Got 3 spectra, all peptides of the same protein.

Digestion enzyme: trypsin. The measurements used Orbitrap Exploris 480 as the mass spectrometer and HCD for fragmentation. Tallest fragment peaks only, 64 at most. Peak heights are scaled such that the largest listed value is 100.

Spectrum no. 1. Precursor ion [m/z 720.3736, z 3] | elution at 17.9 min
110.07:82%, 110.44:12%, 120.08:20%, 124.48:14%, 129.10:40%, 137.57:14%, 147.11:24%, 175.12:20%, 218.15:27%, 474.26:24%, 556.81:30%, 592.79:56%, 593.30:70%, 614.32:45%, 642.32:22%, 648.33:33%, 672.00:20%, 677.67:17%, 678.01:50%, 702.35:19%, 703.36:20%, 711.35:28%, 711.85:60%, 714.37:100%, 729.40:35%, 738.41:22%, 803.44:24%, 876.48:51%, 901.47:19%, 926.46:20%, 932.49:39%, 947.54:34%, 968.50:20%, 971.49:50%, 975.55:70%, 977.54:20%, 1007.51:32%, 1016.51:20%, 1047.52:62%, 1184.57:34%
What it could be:
#1 QYRPAIFVHDEAQRTEAK, high
Peak identities: 714.37 -> b12++ | 110.07 -> immonium H | 975.55 -> b8 | 593.30 -> y10++ 13C | 1047.52 -> y9 | 592.79 -> y10++ | 876.48 -> b7 | 971.49 -> b16++ | 614.32 -> b10++ | 129.10 -> y1-H2O | 932.49 -> y8 | 729.40 -> b6 | 1184.57 -> y10 | 1007.51 -> y17-NH3++ | 556.81 -> b9++ | 218.15 -> y2 | 147.11 -> y1 | 803.44 -> y7 | 642.32 -> y11++ | 120.08 -> immonium F

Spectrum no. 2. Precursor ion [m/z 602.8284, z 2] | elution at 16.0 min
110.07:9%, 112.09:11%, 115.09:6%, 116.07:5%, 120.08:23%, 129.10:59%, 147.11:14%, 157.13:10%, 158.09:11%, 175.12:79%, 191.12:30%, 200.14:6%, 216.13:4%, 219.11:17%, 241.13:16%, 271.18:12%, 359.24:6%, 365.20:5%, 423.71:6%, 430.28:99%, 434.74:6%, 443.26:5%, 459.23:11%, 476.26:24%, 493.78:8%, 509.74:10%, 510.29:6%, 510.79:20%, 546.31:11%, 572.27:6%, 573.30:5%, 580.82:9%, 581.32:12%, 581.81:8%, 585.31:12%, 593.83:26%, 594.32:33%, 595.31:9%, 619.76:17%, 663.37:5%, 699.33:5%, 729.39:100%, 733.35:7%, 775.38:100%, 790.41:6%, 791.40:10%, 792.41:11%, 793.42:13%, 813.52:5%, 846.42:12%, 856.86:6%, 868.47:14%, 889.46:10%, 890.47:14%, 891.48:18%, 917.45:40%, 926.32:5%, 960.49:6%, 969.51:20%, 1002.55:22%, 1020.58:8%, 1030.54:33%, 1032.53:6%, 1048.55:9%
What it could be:
#1 AFTRPSDAALR, high
Peak identities: 729.39 -> y7 | 775.38 -> b7 | 430.28 -> y4 | 175.12 -> y1 | 917.45 -> b9 | 1030.54 -> b10 | 594.32 -> parent-NH3++ | 191.12 -> a2 | 593.83 -> parent-H2O++ | 476.26 -> b4 | 120.08 -> immonium F | 1002.55 -> a10 | 969.51 -> y9-NH3 | 219.11 -> b2 | 868.47 -> y8-NH3 | 846.42 -> b8 | 271.18 -> y2-NH3 | 459.23 -> b9++ | 158.09 -> y1-NH3 | 112.09 -> immonium R-NH3 | 889.46 -> a9 | 493.78 -> y9++ | 359.24 -> y3 | 423.71 -> b8++ | 434.74 -> y8-NH3++ | 365.20 -> y7++ | 443.26 -> y8++

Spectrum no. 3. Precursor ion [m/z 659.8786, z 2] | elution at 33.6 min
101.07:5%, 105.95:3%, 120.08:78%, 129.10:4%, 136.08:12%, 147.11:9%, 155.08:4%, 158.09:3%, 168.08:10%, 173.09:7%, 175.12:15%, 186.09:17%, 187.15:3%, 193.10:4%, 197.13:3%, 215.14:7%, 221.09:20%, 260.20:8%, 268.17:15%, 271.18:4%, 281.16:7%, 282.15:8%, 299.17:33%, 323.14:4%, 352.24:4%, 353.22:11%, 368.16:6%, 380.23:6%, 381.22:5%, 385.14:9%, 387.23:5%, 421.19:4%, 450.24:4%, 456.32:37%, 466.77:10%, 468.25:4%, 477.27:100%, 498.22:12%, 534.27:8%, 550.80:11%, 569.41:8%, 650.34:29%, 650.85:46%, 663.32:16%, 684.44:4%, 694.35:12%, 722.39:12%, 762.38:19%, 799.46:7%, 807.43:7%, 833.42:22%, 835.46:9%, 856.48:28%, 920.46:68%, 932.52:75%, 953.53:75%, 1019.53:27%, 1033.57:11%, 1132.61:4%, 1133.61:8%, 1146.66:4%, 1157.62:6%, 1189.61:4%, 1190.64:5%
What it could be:
#1 ATLTPLAFEVTR, high
Peak identities: 120.08 -> immonium F | 932.52 -> y8 | 175.12 -> y1 | 268.17 -> b3-H2O | 722.39 -> y6 | 1033.57 -> y9 | 466.77 -> y8++ | 173.09 -> b2 | 387.23 -> b4 | 1146.66 -> y10 | 155.08 -> b2-H2O | 158.09 -> y1-NH3
Probable second peptide in the scan: QGLVSAVELMDR [z=2] - 186.09 -> b2 | 299.17 -> b3 | 421.19 -> y3 | 534.27 -> y4 | 663.32 -> y5 | 762.38 -> y6 | 833.42 -> y7 | 920.46 -> y8 | 1019.53 -> y9 | 1132.61 -> y10

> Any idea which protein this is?
Multifunctional fusion protein (msrB, A0A4P6I3A7, Solidesulfovibrio carbinolicus).

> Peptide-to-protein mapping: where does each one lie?
QYRPAIFVHDEAQRTEAK (138-155), AFTRPSDAALR (244-254), ATLTPLAFEVTR (255-266).

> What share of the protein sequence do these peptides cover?
11% (41 of 389 residues).